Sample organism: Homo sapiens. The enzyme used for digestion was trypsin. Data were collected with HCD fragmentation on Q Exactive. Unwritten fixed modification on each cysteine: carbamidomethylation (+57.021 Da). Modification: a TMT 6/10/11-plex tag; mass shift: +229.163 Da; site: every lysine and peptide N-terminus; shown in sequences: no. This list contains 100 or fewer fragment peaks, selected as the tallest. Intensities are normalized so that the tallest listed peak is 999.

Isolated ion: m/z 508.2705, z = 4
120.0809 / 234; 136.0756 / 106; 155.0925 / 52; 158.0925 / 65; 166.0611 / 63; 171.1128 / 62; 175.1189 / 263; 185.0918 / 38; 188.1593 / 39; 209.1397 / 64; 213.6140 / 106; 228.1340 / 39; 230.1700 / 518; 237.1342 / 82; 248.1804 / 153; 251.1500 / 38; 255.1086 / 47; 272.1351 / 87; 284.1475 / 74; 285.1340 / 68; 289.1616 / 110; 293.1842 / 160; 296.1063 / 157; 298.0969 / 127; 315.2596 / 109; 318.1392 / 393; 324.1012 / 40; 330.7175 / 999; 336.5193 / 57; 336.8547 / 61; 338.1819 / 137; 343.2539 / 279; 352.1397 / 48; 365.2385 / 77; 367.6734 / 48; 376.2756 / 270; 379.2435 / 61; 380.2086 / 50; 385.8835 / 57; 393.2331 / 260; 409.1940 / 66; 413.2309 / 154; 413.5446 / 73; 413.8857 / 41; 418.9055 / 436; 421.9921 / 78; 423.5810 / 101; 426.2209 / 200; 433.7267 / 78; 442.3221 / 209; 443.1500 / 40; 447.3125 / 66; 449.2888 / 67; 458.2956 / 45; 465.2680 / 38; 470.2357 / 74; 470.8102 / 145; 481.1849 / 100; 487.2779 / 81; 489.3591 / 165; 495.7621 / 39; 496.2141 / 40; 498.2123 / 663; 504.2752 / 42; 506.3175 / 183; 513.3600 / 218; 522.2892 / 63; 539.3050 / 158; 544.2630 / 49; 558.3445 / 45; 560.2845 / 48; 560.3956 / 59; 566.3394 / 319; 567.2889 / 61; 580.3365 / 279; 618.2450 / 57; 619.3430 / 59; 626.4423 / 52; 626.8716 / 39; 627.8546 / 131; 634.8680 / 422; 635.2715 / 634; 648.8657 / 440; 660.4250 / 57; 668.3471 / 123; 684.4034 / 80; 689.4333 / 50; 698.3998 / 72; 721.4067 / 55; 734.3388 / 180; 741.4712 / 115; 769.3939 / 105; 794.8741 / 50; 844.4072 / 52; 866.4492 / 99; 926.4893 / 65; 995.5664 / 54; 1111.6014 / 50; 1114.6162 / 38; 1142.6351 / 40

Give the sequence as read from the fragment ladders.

For precursor m/z 508.2705 and charge 4+: neutral mass 2029.053 Da.

Take water plus a proton (19.018) as the start and read the y series from the C-terminus:
y1 175.1189: +156.1011 = R
y2 338.1819: +163.0630 = Y
y3 498.2123: +160.0304 = C(+57.02)
y4 635.2715: +137.0592 = H
y5 734.3388: +99.0673 = V
Last y ion to whole peptide (MH+): 1295.72 = residues not identified by this step

The b series goes from the N-terminus, and its starting value is a proton (1.007):
b1 343.2539: +342.2466 = L/I with the terminal +229.16
b2 442.3221: +99.0682 = V
b3 513.3600: +71.0379 = A
b4 626.4423: +113.0823 = L/I
b5 741.4712: +115.0289 = D

Joining the ladders at b 741.4712 and y 734.3388: 555.26 = residues not identified by this step

Partial sequence: LVALD[gap 555.26]VHCYR. Any L could be I.

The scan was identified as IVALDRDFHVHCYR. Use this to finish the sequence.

Gap 555.26 -> RDFH (555.255)
Calculated mass 2029.052 Da; observed 2029.053 Da.

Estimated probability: 0.99
Ions assigned: 120.0809 is F immonium, 136.0756 is Y immonium, 158.0925 is y1-NH3, 175.1189 is y1, 230.1700 is whole tag, 315.2596 is a1, 318.1392 is y4++, 338.1819 is y2, 343.2539 is b1, 367.6734 is y5++, 442.3221 is b2, 449.2888 is b6++, 481.1849 is y3-NH3, 498.2123 is y3, 513.3600 is b3, 580.3365 is b8++, 618.2450 is y4-NH3, 626.4423 is b4, 635.2715 is y4, 648.8657 is b9++, 698.3998 is b10++, 734.3388 is y5, 741.4712 is b5, 794.8741 is y12++, 844.4072 is y13++, 995.5664 is b7-NH3, 1142.6351 is b8-NH3